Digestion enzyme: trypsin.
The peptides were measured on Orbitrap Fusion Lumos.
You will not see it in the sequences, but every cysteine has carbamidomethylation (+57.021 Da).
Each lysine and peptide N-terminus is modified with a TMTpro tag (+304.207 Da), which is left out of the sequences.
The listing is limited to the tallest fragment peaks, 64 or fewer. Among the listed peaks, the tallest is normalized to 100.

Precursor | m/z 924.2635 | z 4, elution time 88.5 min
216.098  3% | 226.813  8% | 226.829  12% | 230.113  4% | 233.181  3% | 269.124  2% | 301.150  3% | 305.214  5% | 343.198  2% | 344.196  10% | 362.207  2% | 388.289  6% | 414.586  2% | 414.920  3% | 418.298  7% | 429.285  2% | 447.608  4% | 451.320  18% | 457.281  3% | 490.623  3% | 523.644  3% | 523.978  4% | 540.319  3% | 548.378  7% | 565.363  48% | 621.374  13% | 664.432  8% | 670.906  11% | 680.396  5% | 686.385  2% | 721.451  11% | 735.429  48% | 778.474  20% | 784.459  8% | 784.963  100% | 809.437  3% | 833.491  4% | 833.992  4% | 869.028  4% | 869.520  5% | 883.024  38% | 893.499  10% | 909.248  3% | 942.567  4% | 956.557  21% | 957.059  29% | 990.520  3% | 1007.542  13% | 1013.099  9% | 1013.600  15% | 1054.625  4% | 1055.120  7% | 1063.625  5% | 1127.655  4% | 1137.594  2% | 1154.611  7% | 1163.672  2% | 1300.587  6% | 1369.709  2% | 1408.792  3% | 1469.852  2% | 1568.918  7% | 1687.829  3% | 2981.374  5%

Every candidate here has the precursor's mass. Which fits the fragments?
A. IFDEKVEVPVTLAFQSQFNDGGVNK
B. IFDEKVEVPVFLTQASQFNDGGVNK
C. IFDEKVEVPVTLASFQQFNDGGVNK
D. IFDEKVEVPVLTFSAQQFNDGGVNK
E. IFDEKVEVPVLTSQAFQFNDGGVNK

B, namely IFDEKVEVPVFLTQASQFNDGGVNK.

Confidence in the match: 0.99
Ion assignments: 216.098 = internal SQ | 230.113 = internal TQ | 301.150 = internal TQA | 305.214 = intact tag | 343.198 = internal LTQ | 344.196 = internal PVF | 362.207 = internal FLT | 418.298 = b1 | 451.320 = y1 | 457.281 = internal PVFL | 565.363 = b2 | 621.374 = b5²⁺ | 664.432 = y3 | 670.906 = b6²⁺ | 680.396 = b3 | 686.385 = internal PVFLTQ | 721.451 = y4 | 735.429 = b7²⁺ | 778.474 = y5 | 784.963 = b8²⁺ | 809.437 = b4 | 833.491 = b9²⁺ | 833.992 = b9²⁺ isotope | 883.024 = b10²⁺ | 893.499 = y6 | 956.557 = b11²⁺ | 957.059 = b11²⁺ isotope | 990.520 = y7-NH3 | 1007.542 = y7 | 1013.099 = b12²⁺ | 1013.600 = b12²⁺ isotope | 1054.625 = b13-H2O²⁺ | 1055.120 = b13-NH3²⁺ | 1063.625 = b13²⁺ | 1127.655 = b14²⁺ | 1137.594 = y8-NH3 | 1154.611 = y8 | 1369.709 = y10 | 1469.852 = b7 | 1568.918 = b8